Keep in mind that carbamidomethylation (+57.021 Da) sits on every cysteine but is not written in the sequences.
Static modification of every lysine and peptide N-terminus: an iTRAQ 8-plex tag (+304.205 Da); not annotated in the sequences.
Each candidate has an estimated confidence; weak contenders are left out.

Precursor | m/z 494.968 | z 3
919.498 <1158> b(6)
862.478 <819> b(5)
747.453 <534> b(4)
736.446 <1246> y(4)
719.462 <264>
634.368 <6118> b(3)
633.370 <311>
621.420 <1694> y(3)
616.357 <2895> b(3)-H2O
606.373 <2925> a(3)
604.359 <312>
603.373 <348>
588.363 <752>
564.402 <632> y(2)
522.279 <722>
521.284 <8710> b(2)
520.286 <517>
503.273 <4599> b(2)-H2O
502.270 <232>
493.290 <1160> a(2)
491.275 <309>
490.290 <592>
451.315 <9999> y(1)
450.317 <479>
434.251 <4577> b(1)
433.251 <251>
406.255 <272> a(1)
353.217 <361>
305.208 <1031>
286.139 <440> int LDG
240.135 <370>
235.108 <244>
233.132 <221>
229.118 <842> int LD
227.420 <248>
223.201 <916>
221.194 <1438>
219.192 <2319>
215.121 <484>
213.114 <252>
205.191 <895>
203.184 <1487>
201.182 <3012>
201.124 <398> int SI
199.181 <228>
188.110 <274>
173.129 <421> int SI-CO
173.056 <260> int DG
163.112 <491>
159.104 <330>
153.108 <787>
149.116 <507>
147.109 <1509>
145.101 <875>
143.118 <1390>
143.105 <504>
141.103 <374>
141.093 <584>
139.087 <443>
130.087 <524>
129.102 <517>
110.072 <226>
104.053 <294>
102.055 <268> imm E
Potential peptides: {"ESILDGLK": 0.50, "ESLIDGIK": 0.50}
Mass alone cannot separate the I and L versions.
Measured neutral mass: 1481.882 Da

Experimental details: Sample species: Capra hircus. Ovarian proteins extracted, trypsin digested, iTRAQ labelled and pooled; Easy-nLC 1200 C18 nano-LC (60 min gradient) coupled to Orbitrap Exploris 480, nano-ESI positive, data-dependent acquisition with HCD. Sample details: strain: Anhui white goat; material: ovary; itraq mix: prepubertal and pubertal ovaries. Digestion enzyme: trypsin.